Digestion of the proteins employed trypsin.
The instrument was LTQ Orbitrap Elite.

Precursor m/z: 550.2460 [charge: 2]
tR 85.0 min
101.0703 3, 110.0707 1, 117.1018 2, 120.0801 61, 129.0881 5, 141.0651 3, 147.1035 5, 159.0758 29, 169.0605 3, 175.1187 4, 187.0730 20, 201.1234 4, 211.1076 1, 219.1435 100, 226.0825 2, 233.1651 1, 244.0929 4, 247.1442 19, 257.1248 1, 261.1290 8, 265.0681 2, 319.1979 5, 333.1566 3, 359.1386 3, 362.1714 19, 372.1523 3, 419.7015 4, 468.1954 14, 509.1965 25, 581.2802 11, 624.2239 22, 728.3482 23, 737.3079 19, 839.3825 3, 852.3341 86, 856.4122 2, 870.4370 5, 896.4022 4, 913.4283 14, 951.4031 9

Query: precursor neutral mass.
Neutral mass = 2 × (m/z − 1.00728) = 1098.477 Da.

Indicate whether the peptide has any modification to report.
Yes, methylthio (MMTS) blocking on C7.

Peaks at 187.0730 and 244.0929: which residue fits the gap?
Delta = 57.0199; match: glycine (G) (residue mass 57.0215).

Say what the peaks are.
319.1979 → y3 +TAK
468.1954 → y4 +C[Methylthio]
581.2802 → y5 +I
728.3482 → y6 +F
856.4122 → y7 +Q
913.4283 → y8 +G
187.0730 → b2 +DA
244.0929 → b3 +G
372.1523 → b4 +Q
201.1234 → y2-17
839.3825 → y7-17
419.7015 → y7-18(2+)
896.4022 → y8-17
169.0605 → b2-18
226.0825 → b3-18
159.0758 → a2
257.1248 → internal AGQ
333.1566 → internal GQF
101.0703 → immonium Q
120.0801 → immonium F

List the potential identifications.
DAGQFIC[Methylthio]TAK
Certainty: 90%

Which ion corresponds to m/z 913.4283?
The peak at m/z 913.4283 comes from y8, that is, the last 8 residues (GQFICTAK), charge 1+.